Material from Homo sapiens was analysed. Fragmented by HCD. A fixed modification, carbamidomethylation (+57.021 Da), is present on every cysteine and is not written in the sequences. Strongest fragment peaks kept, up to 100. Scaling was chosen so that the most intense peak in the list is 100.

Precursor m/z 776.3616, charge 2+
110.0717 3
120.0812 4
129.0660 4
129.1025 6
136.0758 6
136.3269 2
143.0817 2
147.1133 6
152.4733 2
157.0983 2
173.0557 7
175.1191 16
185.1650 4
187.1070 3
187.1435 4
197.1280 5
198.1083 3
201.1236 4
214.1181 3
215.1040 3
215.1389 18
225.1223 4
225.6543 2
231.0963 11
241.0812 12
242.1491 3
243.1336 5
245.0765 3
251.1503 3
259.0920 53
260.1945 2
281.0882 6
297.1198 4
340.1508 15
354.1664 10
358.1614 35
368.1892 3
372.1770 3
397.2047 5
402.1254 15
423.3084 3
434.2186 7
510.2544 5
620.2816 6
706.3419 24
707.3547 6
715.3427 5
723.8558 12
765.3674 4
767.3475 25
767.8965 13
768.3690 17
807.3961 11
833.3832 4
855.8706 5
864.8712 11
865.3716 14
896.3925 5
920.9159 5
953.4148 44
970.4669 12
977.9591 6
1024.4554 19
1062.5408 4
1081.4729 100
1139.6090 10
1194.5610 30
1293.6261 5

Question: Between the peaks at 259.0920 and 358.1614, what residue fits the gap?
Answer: Here the gap is 99.0694, a match for valine (V) with its residue mass of 99.0684.

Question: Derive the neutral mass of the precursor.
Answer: It is 1550.709 Da, since (m/z − 1.00728) × 2 gives that value.

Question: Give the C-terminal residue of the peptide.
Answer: R, arginine.

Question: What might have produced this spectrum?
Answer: EEVIGAGEFGEVCR 99%

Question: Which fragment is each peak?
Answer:
175.1191 → y1
434.2186 → y3
620.2816 → y5
767.3475 → y6
896.3925 → y7
953.4148 → y8
1024.4554 → y9
1081.4729 → y10
1194.5610 → y11
1293.6261 → y12
259.0920 → b2
358.1614 → b3
241.0812 → b2-H2O
340.1508 → b3-H2O
510.2544 → b5-H2O
231.0963 → a2
129.0660 → internal GA
242.1491 → internal IGA
120.0812 → F immonium

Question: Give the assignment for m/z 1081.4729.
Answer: m/z 1081.4729, ion y10, the last 10 residues (GAGEFGEVCR), charge 1+.